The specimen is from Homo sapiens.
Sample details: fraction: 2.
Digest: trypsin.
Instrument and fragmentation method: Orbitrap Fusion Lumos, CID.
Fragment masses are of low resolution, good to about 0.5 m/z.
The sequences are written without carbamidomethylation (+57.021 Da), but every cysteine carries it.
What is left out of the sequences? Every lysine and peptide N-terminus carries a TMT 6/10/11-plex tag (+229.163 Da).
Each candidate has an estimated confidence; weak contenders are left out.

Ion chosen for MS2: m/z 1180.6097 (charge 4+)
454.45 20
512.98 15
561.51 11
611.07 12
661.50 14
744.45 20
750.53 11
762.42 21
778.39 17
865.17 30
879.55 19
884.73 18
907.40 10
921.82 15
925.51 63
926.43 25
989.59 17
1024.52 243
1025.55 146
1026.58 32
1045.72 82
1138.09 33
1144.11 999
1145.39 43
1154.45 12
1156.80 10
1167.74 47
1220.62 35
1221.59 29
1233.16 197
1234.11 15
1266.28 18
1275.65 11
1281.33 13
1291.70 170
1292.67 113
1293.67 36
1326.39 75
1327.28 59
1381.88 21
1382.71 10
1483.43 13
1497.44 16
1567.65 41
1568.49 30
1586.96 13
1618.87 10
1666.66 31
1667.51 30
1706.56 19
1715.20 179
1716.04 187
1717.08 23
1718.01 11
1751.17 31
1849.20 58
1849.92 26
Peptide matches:
1) GSESATYVPVAPPTPAWQPEIKPEPAWHDQDETSSVK, highly likely
Formula: C205[13C]12H327N48[15N]3O66; Precursor error: -0.3 ppm; Explained intensity: 32%; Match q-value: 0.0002; Protein: La-related protein 1 (LARP1, Q6PKG0); Position in protein: 290-326; Precursor neutral mass: 4718.410 Da; Residues whose order the peaks leave open: G1-T6, P9-A11, P13-T14, P15-Q18, P19-E24, P25-K37
Marked peaks: 1024.52 = b8, 1715.20 = y26++, 1291.70 = b11, 1025.55 = b8 M+1, 1292.67 = b11 M+1, 1326.39 = y19++, 925.51 = b7, 1567.65 = y23++, 1666.66 = y25++, 865.17 = y13++, 926.43 = b7 M+1, 762.42 = b6